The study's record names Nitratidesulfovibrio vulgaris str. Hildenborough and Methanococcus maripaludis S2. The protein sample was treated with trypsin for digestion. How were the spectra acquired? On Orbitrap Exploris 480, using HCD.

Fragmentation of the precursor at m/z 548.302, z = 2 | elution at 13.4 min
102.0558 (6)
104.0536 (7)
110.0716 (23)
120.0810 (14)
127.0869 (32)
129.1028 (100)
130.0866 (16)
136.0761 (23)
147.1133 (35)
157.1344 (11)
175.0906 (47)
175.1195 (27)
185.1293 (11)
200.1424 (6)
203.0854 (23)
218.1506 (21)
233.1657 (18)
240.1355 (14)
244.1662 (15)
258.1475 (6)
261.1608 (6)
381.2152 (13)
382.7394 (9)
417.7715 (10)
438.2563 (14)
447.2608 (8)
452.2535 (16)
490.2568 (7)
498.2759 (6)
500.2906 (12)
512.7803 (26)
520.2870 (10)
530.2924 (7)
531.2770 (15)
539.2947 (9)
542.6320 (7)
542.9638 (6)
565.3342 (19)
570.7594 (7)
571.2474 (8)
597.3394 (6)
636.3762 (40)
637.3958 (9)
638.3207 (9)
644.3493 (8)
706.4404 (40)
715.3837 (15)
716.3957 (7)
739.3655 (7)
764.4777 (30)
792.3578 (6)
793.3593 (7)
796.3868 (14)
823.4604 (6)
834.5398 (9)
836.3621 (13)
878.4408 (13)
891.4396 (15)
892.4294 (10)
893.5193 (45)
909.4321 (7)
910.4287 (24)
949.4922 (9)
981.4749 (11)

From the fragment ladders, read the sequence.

The precursor's neutral mass is 1094.589 Da, given m/z 548.302 and charge 2+.

y series, reading in from the C-terminus, initial value water plus a proton (19.018):
y1 147.1133: +128.0955 = K
y2 218.1506: +71.0373 = A
y3 381.2152: +163.0646 = Y
y4 452.2535: +71.0383 = A
y5 565.3342: +113.0807 = L/I
y6 636.3762: +71.0420 = A
y7 764.4777: +128.1015 = K
y8 893.5193: +129.0416 = E
Last y -> MH+ (whole peptide): 202.08 = perhaps A + M, or C + V, or D + S, or T + T (order unknown)

From the N-terminus, the b series, with one proton (1.007) as its origin:
b2 203.0854: +202.0781 = perhaps A + M, or C + V, or D + S, or T + T (order unknown)
b? 644.3493: +441.2639 = a gap that this step does not resolve
b? 715.3837: +71.0344 = A
b? 878.4408: +163.0571 = Y
b? 949.4922: +71.0514 = A
Whole peptide (MH+, less water) minus the last b ion: 128.09 = K

What the steps support is <gap 202.0781>EKALAYAK; they leave the rest open. L stands for leucine or isoleucine, which have the same mass.

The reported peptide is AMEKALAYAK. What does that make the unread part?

The gap of 202.0781 is AM, calculated 202.078.
Its calculated mass is 1094.579 Da, and the precursor gives 1094.589.

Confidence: almost certain
Annotation:
y_1 147.11
y_2 218.15
y_3 381.22
y_4 452.25
y_5 565.33
y_6 636.38
y_7 764.48
y_7 2+ 382.74
y_8 893.52
y_8 2+ 447.26
y_9 2+ 512.78
b_2 203.09
b_6 644.35
b_7 715.38
b_8 878.44
b_9 949.49
y_1-H2O 129.10
y_1-NH3 130.09
y_2-H2O 200.14
y_8-H2O 2+ 438.26
a_2 175.09
precursor-H2O 2+ 539.29
internal AL-CO 157.13
internal AL 185.13
internal EK-H2O 240.14
internal EK 258.15
Imm-E 102.06
Imm-M 104.05
Imm-Y 136.08